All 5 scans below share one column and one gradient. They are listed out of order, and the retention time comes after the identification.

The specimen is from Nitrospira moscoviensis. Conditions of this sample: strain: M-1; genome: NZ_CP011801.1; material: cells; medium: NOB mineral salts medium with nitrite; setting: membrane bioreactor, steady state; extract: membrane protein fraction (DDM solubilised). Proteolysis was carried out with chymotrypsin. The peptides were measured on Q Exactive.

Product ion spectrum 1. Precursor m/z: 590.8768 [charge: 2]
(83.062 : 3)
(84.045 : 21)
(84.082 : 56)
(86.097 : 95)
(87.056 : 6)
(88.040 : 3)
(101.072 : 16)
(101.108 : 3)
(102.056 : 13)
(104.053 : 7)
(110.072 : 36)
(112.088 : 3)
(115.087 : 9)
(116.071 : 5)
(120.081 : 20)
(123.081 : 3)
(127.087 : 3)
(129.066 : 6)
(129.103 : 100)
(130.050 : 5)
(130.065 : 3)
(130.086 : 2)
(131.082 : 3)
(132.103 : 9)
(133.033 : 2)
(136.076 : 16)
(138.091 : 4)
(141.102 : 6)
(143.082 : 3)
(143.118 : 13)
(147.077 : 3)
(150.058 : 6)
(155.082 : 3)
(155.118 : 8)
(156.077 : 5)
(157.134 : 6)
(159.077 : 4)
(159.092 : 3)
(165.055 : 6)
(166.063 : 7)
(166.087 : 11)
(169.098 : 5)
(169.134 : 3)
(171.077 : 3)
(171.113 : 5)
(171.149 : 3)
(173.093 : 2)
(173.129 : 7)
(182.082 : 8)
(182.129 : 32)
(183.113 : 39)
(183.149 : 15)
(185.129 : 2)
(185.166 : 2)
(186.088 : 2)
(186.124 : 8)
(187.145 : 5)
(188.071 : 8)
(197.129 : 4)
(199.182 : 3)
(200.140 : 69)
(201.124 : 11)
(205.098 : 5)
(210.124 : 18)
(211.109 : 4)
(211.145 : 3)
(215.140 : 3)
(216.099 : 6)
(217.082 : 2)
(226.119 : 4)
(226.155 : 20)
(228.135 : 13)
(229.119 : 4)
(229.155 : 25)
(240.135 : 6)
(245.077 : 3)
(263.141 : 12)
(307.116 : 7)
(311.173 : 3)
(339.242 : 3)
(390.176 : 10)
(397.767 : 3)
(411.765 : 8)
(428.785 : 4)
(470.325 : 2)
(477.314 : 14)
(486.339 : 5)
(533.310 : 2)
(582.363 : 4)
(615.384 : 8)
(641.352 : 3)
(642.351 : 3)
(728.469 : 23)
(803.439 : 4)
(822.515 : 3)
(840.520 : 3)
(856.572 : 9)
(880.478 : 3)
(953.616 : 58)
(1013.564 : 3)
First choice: QVPKLERVVL (confident)
Peak labels:
86.097  immonium L/I
200.140  a(2)
953.616  y(8)
84.082  immonium K-NH3
728.469  y(6)
84.045  immonium E-H2O
210.124  b(2)-H2O
101.072  a(1)
477.314  y(8)++
228.135  b(2)
102.056  immonium E
856.572  y(7)
132.103  y(1)
615.384  y(5)
486.339  y(4)
582.363  p-NH3++
211.109  b(2)-NH3
428.785  y(7)++
101.108  immonium K
112.088  immonium R-NH3
339.242  PKL internal
RT (min): 19.8

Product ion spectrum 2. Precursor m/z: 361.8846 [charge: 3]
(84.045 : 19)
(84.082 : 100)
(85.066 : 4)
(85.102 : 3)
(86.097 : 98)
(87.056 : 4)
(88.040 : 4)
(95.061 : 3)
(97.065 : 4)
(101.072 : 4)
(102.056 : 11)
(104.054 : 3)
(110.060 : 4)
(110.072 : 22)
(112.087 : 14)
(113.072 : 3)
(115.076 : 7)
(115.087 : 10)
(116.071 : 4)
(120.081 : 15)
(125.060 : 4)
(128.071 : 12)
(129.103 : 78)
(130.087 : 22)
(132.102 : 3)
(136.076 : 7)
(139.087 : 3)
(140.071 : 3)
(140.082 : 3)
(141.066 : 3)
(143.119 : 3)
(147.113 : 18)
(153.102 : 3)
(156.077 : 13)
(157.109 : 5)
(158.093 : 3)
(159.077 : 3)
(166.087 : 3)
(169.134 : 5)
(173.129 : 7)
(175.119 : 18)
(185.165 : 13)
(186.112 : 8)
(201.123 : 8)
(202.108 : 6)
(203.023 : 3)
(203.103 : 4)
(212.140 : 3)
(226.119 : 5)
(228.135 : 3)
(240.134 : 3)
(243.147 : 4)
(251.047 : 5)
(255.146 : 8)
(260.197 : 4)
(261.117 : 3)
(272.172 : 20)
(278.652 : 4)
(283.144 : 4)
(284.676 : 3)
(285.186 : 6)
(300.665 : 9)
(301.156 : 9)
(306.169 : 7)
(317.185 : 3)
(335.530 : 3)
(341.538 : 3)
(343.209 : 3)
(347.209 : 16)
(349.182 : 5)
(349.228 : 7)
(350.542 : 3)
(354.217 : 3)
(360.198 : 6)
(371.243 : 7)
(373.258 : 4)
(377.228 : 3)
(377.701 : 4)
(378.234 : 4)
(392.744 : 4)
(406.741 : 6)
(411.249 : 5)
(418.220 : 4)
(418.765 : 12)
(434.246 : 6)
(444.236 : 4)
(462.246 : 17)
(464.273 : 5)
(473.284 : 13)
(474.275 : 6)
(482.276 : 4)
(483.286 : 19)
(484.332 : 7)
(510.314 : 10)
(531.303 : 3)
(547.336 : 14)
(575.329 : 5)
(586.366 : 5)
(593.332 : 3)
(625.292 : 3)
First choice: TERGRIVPR (confident)
Peak labels:
86.097  immonium L/I
272.172  y(2)
84.045  immonium E-H2O
483.286  y(8)-NH3++
175.119  y(1)
112.087  immonium R-NH3
418.765  y(7)-NH3++
102.056  immonium E
300.665  b(5)++
255.146  y(2)-NH3
349.228  y(6)++
371.243  y(3)
285.186  y(7)+++
406.741  b(7)++
157.109  y(1)-H2O
203.103  a(2)
158.093  y(1)-NH3
354.217  y(3)-NH3
RT (min): 3.8

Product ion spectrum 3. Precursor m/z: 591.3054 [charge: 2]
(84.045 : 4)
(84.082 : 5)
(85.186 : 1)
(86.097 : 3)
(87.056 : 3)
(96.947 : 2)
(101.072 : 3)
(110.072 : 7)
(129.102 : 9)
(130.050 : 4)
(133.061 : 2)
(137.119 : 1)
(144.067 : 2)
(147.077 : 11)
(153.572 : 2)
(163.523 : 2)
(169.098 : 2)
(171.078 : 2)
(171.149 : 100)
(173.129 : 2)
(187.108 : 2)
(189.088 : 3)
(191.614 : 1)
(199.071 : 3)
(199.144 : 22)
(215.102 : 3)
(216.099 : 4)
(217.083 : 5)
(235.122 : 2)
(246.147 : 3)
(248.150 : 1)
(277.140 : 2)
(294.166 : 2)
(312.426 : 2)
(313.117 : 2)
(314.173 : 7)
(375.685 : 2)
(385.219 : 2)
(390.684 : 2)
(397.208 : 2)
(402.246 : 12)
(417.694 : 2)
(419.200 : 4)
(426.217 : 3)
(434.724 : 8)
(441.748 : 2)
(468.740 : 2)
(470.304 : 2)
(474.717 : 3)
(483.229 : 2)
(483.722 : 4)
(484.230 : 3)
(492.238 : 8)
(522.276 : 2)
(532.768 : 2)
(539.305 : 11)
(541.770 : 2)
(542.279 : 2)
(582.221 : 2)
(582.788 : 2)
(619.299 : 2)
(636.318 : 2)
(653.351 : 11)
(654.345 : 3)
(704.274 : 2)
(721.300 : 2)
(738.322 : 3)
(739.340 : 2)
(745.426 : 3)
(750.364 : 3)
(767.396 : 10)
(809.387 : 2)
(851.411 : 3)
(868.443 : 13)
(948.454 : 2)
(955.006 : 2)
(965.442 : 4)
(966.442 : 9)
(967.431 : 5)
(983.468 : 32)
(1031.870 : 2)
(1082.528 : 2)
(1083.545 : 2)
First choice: VVDTNNHRVQ (confident)
Peak labels:
171.149  a(2)
983.468  y(8)
199.144  b(2)
868.443  y(7)
402.246  y(3)
539.305  y(4)
147.077  y(1)
653.351  y(5)
767.396  y(6)
966.442  y(8)-NH3
492.238  y(8)++
434.724  y(7)++
110.072  immonium H
314.173  b(3)
217.083  DT internal
483.722  y(8)-NH3++
130.050  y(1)-NH3
84.045  immonium Q-NH3
216.099  TN internal
215.102  VD internal
246.147  y(2)
851.411  y(7)-NH3
189.088  DT-CO internal
199.071  DT-H2O internal
87.056  immonium N
101.072  immonium Q
750.364  y(6)-NH3
426.217  y(7)-NH3++
522.276  y(4)-NH3
294.166  HR internal
541.770  y(9)++
1082.528  y(9)
375.685  y(6)-NH3++
532.768  y(9)-H2O++
582.788  p-NH3++
468.740  b(8)++
187.108  VD-CO internal
385.219  y(3)-NH3
636.318  y(5)-NH3
483.229  y(8)-H2O++
390.684  b(7)++
397.208  b(4)-H2O
RT (min): 3.7

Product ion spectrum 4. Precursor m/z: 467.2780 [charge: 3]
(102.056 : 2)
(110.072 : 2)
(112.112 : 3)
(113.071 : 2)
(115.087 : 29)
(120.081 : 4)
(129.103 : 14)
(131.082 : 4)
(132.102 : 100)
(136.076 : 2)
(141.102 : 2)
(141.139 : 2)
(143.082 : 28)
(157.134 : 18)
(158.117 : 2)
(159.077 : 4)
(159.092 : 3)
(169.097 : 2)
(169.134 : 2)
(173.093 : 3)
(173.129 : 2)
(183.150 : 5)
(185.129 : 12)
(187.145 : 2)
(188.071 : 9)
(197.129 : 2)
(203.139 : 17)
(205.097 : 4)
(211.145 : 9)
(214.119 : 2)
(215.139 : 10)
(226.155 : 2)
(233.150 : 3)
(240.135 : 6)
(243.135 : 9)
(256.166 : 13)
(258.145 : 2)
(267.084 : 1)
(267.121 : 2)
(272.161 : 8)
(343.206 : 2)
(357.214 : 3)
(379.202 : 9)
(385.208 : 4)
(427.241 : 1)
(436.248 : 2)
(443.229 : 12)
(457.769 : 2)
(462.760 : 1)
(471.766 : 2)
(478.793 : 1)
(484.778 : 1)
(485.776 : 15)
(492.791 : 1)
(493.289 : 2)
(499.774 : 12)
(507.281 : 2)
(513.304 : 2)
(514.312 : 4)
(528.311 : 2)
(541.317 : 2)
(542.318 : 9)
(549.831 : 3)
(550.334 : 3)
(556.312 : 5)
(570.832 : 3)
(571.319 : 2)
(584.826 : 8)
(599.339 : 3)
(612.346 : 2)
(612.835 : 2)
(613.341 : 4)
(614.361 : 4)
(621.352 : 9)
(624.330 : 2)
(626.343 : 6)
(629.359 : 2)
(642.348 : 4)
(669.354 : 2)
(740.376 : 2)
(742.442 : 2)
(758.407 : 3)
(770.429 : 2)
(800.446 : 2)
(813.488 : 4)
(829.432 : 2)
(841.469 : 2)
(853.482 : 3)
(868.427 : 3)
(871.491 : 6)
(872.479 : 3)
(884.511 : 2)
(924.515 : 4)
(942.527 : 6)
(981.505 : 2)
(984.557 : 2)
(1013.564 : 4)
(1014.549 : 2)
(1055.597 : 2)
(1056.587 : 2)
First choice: AALEKEKTAIAAAL (confident)
Peak labels:
132.102  y(1)
115.087  a(2)
143.082  b(2)
203.139  y(2)
256.166  b(3)
185.129  y(2)-H2O
215.139  LE-CO internal
243.135  LE internal
942.527  b(9)
871.491  b(8)
240.135  EK-H2O internal
642.348  b(6)
385.208  b(4)
924.515  b(9)-H2O
173.093  TA internal
853.482  b(8)-H2O
357.214  a(4)
436.248  b(8)++
258.145  EK internal
528.311  b(10)++
102.056  immonium E
214.119  AAA internal
471.766  b(9)++
624.330  b(6)-H2O
513.304  b(5)
462.760  b(9)-H2O++
427.241  b(8)-H2O++
RT (min): 21.1

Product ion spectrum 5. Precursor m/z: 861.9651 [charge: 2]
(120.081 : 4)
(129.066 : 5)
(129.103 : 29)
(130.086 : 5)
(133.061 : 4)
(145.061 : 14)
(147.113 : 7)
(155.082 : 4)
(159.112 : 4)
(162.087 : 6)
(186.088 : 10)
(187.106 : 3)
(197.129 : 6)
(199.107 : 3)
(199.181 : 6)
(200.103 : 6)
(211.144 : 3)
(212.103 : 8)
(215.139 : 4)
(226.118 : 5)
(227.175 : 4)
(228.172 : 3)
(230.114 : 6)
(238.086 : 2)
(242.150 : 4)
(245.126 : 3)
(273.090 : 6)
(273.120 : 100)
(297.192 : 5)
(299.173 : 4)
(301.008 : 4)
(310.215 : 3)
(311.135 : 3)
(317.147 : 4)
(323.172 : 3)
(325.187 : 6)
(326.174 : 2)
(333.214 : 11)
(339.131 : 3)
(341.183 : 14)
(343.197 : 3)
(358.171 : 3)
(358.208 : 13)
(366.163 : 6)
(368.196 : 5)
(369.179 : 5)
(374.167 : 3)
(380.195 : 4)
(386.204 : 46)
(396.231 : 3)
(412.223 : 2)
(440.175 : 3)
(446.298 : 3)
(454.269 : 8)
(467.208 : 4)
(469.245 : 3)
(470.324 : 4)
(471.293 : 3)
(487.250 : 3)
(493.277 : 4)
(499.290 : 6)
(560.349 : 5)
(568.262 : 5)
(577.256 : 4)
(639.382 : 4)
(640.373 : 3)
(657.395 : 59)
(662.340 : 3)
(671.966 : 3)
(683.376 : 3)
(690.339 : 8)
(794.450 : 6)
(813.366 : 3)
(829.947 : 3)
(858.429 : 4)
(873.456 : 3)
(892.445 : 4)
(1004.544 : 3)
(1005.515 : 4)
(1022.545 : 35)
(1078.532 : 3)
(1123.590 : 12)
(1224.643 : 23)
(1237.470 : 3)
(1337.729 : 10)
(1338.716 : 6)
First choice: SGQLITTPMHPNISVK (confident)
Peak labels:
273.120  b(3)
657.395  y(6)
386.204  b(4)
1022.545  y(9)
129.103  y(1)-H2O
1224.643  y(11)
145.061  b(2)
358.208  a(4)
1123.590  y(10)
333.214  y(3)
1337.729  y(12)
186.088  GQ internal
690.339  PMHPNI internal
212.103  PN internal
147.113  y(1)
794.450  y(7)
499.290  b(5)
199.181  LI-CO internal
325.187  PNI internal
197.129  IT-H2O internal
369.179  b(4)-NH3
130.086  y(1)-NH3
368.196  b(4)-H2O
1005.515  y(9)-NH3
227.175  LI internal
215.139  IT internal
299.173  GQL internal
159.112  SV-CO internal
639.382  y(6)-H2O
577.256  PMHPN internal
467.208  TPMH internal
242.150  QL internal
640.373  y(6)-NH3
1004.544  y(9)-H2O
683.376  b(7)-H2O
446.298  y(4)
228.172  y(2)-H2O
199.107  TP internal
471.293  a(5)
187.106  SV internal
245.126  a(3)
412.223  PNIS internal
RT (min): 21.1